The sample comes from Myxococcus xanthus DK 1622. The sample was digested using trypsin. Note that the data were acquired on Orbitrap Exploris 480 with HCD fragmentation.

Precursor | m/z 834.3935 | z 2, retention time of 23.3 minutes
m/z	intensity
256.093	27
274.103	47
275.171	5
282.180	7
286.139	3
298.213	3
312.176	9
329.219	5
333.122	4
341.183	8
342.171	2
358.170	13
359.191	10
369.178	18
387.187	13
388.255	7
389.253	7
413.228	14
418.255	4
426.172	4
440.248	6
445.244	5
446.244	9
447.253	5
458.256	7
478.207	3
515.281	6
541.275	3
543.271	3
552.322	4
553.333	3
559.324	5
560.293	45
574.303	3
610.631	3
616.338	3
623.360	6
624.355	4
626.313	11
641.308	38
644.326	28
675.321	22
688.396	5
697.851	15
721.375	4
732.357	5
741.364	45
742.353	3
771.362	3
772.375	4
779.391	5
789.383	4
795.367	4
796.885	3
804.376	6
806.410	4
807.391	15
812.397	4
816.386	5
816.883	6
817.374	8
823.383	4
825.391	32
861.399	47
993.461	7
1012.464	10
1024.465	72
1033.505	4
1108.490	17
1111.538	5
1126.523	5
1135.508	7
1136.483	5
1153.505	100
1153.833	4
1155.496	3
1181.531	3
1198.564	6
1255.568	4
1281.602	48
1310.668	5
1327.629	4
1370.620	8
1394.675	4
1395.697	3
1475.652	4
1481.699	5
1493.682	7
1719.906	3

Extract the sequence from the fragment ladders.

A neutral mass of 1666.772 Da follows from the precursor at m/z 834.3935 with charge 2+.

y ions in order from the C-terminus, measured from water plus a proton (19.018):
y2 312.176: +293.158 = a gap consistent with H + R
y3 413.228: +101.052 = T
y4 560.293: +147.065 = F
y5 675.321: +115.028 = D
y6 861.399: +186.078 = W
y7 1024.465: +163.066 = Y
y8 1153.505: +129.040 = E
y9 1281.602: +128.097 = K
y10 1394.675: +113.073 = L/I
y11 1481.699: +87.024 = S
MH+ - last y ion: 186.08 = a gap consistent with W, or A + D, or E + G, or S + V

b ladder (N-terminus first), start = proton (1.007):
b(n) 274.103: +273.096 = a gap consistent with C(+57.02) + L/I, or S + W
b(n) 387.187: +113.084 = L/I
b(n) 515.281: +128.094 = K
b(n) 644.326: +129.045 = E
b(n) 807.391: +163.065 = Y
b(n) 993.461: +186.070 = W
b(n) 1108.490: +115.029 = D
b(n) 1255.568: +147.078 = F
b(n) 1493.682: +238.114 = a gap consistent with H + T
The whole peptide (MH+ - H2O) lies 156.09 above the last b ion, matching R

b 1493.682 plus y 312.176 differs from the neutral mass plus two protons by 137.07 = H

These steps get as far as <186.08>SLKEYWDFTHR, leaving the gaps open. Any L could be I.

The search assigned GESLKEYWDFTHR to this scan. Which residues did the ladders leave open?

GE weighs 186.064, for the gap of 186.08.
Calculated mass 1666.774 Da; observed 1666.772 Da.

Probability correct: 0.99
Peak identities: b3-H2O (256.093) | b3 (274.103) | y2 (312.176) | int SLK (329.219) | a4 (359.191) | b4-H2O (369.178) | b4 (387.187) | y3 (413.228) | b5 (515.281) | y4-NH3 (543.271) | y4 (560.293) | b6-H2O (626.313) | y9++ (641.308) | b6 (644.326) | y5 (675.321) | y10++ (697.851) | y11-H2O++ (732.357) | y11++ (741.364) | a7 (779.391) | b7-H2O (789.383) | y12-H2O++ (796.885) | b7 (807.391) | prec-H2O++ (825.391) | y6 (861.399) | b8 (993.461) | y7 (1024.465) | b9 (1108.490) | y8-H2O (1135.508) | y8-NH3 (1136.483) | y8 (1153.505) | b10 (1255.568) | y9 (1281.602) | y10 (1394.675) | b12-H2O (1475.652) | y11 (1481.699) | b12 (1493.682)